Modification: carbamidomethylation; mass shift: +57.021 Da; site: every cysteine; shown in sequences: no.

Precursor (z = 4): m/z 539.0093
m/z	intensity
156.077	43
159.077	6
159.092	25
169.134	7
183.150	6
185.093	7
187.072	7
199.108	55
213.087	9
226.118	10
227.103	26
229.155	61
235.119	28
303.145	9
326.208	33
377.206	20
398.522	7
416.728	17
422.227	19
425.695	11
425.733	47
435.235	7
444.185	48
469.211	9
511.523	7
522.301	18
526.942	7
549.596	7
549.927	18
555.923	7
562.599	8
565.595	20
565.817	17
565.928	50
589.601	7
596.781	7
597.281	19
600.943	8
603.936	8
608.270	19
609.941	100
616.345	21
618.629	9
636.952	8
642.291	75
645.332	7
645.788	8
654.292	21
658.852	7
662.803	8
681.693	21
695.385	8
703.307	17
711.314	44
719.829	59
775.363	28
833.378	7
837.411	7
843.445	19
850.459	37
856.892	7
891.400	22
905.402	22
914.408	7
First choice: RDGDSYRSPWSNKYDPPL (almost certain)
Modifications: none | Calculated mass: 2151.9974 Da | Precursor mass error: +5.0 ppm | Matched intensity: 42% | Measured neutral mass: 2152.008 Da
Fragment ions:
156.077	43	b3-H2O^2
159.077	6	unassigned
159.092	25	W immonium
169.134	7	unassigned
183.150	6	unassigned
185.093	7	SP internal
187.072	7	unassigned
199.108	55	unassigned
213.087	9	DP internal
226.118	10	unassigned
227.103	26	unassigned
229.155	61	y2
235.119	28	unassigned
303.145	9	unassigned
326.208	33	y3
377.206	20	unassigned
398.522	7	unassigned
416.728	17	unassigned
422.227	19	unassigned
425.695	11	b7^2
425.733	47	unassigned
435.235	7	unassigned
444.185	48	b4
469.211	9	b8^2
511.523	7	unassigned
522.301	18	unassigned
526.942	7	unassigned
549.596	7	unassigned
549.927	18	unassigned
555.923	7	unassigned
562.599	8	unassigned
565.595	20	unassigned
565.817	17	unassigned
565.928	50	unassigned
589.601	7	unassigned
596.781	7	unassigned
597.281	19	unassigned
600.943	8	unassigned
603.936	8	unassigned
608.270	19	unassigned
609.941	100	b15^3
616.345	21	unassigned
618.629	9	unassigned
636.952	8	unassigned
642.291	75	b16^3
645.332	7	unassigned
645.788	8	unassigned
654.292	21	b11^2
658.852	7	unassigned
662.803	8	unassigned
681.693	21	unassigned
695.385	8	unassigned
703.307	17	unassigned
711.314	44	b12^2
719.829	59	unassigned
775.363	28	b13^2
833.378	7	unassigned
837.411	7	unassigned
843.445	19	unassigned
850.459	37	unassigned
856.892	7	b14^2
891.400	22	unassigned
905.402	22	b15-H2O^2
914.408	7	b15^2

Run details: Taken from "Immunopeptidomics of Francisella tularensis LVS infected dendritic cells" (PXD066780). Note that the peptides were measured with no protease digestion. Run on Q Exactive.